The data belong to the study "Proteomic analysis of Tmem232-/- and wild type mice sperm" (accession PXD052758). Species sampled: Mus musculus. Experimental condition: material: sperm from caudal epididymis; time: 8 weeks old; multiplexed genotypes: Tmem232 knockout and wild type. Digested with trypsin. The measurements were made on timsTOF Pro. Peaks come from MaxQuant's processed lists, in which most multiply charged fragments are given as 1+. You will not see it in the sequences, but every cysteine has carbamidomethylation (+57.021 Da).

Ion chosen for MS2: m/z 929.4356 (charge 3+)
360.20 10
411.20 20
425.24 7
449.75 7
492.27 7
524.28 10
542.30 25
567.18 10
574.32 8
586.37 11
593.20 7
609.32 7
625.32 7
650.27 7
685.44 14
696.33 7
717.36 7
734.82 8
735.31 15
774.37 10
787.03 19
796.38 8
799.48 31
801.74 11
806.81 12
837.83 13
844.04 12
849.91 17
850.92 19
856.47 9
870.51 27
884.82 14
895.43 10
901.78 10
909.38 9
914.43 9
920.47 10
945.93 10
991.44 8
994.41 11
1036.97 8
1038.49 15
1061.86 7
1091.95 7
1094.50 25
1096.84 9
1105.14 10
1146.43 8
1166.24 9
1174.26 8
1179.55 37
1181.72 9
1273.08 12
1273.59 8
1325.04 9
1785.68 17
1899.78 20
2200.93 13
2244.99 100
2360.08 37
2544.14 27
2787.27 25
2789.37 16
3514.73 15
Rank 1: ELWLGDCDVTNSGCSSLANVLLANR and a sodium ion in place of a proton (+21.982 Da), position not fixed by the fragments (low, 40%); or none of these (low, 60%)
Precursor neutral mass: 2785.285 Da
Ions assigned: [(360.20, "y3"), (411.20, "b3-H2O"), (524.28, "b4-H2O"), (542.30, "b4"), (586.37, "y5"), (685.44, "y6"), (696.33, "b6-H2O"), (799.48, "y7"), (870.51, "y8"), (1036.97, "y19²⁺"), (1094.50, "y20²⁺"), (1179.55, "y22²⁺"), (1785.68, "b16-H2O"), (1899.78, "b17-NH3"), (2200.93, "b20"), (2244.99, "y21"), (2544.14, "y23")]